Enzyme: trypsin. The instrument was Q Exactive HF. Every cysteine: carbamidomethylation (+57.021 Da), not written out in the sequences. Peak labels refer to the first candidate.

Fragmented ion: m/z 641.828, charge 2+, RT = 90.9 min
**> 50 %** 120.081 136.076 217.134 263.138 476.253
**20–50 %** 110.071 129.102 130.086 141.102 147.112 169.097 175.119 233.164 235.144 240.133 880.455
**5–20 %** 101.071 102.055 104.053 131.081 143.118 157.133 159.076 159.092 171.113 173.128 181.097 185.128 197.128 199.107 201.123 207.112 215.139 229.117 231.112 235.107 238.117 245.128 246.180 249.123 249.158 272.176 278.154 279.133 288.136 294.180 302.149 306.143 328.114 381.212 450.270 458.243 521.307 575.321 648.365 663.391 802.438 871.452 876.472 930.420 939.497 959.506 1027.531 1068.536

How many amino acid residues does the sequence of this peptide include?
A total of 12 residues.

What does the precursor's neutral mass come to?
Neutral mass: 1281.641 Da; formula: (m/z − 1.00728) × 2.

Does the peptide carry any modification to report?
No reportable modification.

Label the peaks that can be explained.
* 147.112 = y1
* 278.154 = y2
* 476.253 = y4
* 575.321 = y5
* 880.455 = y8
* 1027.531 = y9
* 159.076 = b2
* 129.102 = y1-H2O
* 130.086 = y1-NH3
* 458.243 = y4-H2O
* 238.117 = b3-H2O
* 131.081 = a2
* 288.136 = internal-FGT-H2O
* 302.149 = internal-PFG
* 306.143 = internal-FGT
* 104.053 = imm M
* 120.081 = imm F

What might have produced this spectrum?
GTPFGTFVPTMK - 99%